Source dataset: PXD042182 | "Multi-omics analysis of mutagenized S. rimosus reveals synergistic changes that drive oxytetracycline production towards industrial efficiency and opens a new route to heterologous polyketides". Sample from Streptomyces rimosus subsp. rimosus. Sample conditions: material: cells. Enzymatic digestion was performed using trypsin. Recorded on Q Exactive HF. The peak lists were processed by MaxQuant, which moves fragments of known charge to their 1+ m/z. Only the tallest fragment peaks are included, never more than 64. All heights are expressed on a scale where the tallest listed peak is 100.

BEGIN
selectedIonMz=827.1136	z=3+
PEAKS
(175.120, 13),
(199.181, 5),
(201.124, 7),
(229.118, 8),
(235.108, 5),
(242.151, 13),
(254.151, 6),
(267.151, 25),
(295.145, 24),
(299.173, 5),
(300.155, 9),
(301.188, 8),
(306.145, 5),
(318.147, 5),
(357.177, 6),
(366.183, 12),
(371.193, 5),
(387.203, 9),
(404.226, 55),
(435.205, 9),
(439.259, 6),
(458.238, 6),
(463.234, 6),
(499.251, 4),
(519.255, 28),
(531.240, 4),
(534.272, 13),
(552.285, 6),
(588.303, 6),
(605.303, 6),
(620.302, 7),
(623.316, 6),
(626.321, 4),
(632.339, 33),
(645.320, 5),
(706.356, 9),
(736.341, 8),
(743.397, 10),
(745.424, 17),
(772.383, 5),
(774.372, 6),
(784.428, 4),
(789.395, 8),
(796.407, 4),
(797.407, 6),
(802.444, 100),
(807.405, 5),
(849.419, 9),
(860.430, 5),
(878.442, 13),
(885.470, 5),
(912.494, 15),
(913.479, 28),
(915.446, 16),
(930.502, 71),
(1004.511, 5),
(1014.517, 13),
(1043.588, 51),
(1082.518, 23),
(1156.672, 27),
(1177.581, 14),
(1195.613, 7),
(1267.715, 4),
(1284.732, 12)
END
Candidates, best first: {"FFASVATTAADLQLLQGLLDGTAR": "near certain"}
Mods: none; Molecular formula: C111H179N29O35; Precursor error: +2.9 ppm; Matched intensity: 77%; Cleavages seen: 15 of 23; From protein: Aminopeptidase N (pepN6, A0ABY3Z650); Protein positions: 661-684; Order taken from the database: S4-V5, T7-D11, G21-A23
Labelled peaks:
175.12 y1
201.12 internal-DL-28
229.12 internal-DL
242.15 internal-LQ
267.15 a2
295.15 b2
299.17 internal-LQG
300.16 internal-ADL
306.15 internal-FAS
357.18 internal-DLQ
366.18 b3
371.19 internal-AADL
387.20 y4-17
404.23 y4
435.21 b4-18
519.26 y5
534.27 b5-18
552.29 b5
623.32 b6
632.34 y6
706.36 b7-18
745.42 y7
784.43 y8-18
802.44 y8
807.41 b8-18
878.44 b9-18
912.49 y9-18
913.48 y9-17
930.50 y9
1043.59 y10
1082.52 b11
1156.67 y11
1195.61 b12
1267.72 y12-17
1284.73 y12